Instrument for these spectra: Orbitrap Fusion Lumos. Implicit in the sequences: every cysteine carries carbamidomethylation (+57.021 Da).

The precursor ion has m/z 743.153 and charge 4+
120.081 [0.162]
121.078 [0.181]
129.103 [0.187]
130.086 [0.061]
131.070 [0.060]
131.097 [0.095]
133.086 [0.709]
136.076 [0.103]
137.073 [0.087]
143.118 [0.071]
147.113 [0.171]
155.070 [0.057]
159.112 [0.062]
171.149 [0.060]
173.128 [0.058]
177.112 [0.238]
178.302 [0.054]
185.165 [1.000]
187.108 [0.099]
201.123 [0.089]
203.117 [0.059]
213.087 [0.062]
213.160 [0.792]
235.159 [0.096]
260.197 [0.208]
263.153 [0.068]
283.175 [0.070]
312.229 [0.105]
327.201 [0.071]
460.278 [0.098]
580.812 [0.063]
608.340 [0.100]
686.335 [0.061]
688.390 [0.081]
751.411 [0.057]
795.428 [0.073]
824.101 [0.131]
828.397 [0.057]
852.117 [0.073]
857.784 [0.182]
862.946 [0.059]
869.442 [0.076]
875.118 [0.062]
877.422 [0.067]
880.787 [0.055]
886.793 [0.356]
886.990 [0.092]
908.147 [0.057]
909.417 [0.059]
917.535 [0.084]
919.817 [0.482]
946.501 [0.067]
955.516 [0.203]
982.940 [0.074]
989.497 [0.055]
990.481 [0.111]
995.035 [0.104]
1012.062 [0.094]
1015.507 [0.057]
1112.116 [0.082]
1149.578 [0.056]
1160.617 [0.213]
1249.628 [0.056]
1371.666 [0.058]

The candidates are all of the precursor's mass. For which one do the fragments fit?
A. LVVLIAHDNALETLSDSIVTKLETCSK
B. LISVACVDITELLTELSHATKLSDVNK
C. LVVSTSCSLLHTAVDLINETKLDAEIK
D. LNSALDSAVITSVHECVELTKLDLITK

C, sequence LVVSTSCSLLHTAVDLINETKLDAEIK.

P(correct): 99%
Ion assignments:
147.113  y1
260.197  y2
460.278  y4
688.390  y6
917.535  y8
1160.617  y10
580.812  y10++
751.411  y13++
886.990  y16++
955.516  y17++
1012.062  y18++
1112.116  y20++
824.101  y22+++
857.784  y23+++
886.793  y24+++
919.817  y25+++
213.160  b2
312.229  b3
129.103  y1-H2O
130.086  y1-NH3
185.165  a2
159.112  internal VS-CO
173.128  internal SL-CO
187.108  internal VS
201.123  internal SL